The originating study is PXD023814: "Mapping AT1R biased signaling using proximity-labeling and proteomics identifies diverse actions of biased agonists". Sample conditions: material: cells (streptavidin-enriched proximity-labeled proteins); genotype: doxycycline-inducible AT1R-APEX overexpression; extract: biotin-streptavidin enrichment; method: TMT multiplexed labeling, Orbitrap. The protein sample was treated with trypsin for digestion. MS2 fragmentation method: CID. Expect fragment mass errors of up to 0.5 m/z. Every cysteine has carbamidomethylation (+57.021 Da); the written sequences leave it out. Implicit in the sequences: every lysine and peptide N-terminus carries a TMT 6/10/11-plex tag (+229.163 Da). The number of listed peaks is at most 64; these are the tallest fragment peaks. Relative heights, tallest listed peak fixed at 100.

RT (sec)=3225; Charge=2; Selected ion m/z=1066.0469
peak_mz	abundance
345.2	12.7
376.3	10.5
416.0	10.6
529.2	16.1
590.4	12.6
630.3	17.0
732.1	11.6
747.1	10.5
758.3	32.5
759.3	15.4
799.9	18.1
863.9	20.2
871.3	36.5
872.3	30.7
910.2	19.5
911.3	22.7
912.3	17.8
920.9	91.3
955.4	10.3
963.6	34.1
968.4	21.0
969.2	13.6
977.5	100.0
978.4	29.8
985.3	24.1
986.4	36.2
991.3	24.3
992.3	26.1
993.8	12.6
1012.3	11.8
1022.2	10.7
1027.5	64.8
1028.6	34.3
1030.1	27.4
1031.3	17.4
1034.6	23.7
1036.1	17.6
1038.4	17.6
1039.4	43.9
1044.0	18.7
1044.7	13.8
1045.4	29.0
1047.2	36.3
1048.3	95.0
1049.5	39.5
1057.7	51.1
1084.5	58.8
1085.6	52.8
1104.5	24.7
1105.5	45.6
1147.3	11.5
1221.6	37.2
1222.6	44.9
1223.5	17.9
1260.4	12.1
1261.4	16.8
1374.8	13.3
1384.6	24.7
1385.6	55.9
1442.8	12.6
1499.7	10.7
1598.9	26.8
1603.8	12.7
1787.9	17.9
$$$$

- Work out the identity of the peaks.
  910.2 y(8); 1047.2 y(9) +H; 1260.4 y(11) +NV; 345.2 b(1) +D; 416.0 b(2) +A; 529.2 b(3) +L; 630.3 b(4) +T; 758.3 b(5) +Q; 871.3 b(6) +I; 1084.5 b(8) +NV; 1221.6 b(9) +H; 1384.6 b(10) +Y; 920.9 b(15)++; 977.5 b(16)++ +L; 968.4 b(7)-NH3; 1057.7 parent-NH3++; 759.3 b(5) isotope

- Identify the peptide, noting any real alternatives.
  DALTQINVHYGGVQNLC
Confidence in the match: 0.99
Runners-up: n/a

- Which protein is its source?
  Plasma membrane calcium-transporting ATPase 4 (ATP2B4, P23634), residues 39 to 55.

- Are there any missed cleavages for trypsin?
  Zero.